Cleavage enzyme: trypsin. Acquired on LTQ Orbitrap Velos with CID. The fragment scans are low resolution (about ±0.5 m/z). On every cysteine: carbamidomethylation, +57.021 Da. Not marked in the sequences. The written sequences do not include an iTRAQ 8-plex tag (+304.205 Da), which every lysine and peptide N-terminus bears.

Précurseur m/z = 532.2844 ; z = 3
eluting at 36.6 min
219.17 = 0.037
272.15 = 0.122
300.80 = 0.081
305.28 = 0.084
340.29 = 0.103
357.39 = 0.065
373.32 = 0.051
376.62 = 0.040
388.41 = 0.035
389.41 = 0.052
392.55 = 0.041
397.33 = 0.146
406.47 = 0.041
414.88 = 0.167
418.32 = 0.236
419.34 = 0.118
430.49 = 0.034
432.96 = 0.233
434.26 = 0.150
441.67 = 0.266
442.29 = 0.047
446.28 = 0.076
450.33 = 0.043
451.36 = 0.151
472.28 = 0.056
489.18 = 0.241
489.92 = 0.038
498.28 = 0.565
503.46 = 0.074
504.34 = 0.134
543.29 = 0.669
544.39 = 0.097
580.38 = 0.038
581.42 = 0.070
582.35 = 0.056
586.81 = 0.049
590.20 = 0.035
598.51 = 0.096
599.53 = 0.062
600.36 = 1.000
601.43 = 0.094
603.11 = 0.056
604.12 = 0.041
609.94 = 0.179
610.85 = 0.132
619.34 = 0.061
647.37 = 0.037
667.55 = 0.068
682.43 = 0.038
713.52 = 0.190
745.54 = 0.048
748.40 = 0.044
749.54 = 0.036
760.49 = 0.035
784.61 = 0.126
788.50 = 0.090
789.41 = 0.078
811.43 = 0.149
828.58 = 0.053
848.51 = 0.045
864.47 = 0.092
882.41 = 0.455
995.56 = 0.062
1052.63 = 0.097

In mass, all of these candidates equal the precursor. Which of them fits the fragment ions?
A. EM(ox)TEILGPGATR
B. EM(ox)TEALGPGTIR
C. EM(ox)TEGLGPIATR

EM(ox)TEALGPGTIR, option B. Per candidate, the matched b and y ions number 6 for A, 17 for B and 6 for C.

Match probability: 99%
Marked peaks:
m/z 272.15: y5^2
m/z 300.80: y6^2
m/z 357.39: y7^2
m/z 389.41: y3
m/z 434.26: b1
m/z 446.28: y4
m/z 489.18: b6-H2O^2
m/z 498.28: b6^2
m/z 543.29: y5
m/z 544.39: y5 M+1
m/z 600.36: y6
m/z 601.43: y6 M+1
m/z 682.43: b3
m/z 713.52: y7
m/z 784.61: y8
m/z 811.43: b4
m/z 864.47: b5-H2O
m/z 882.41: b5
m/z 995.56: b6
m/z 1052.63: b7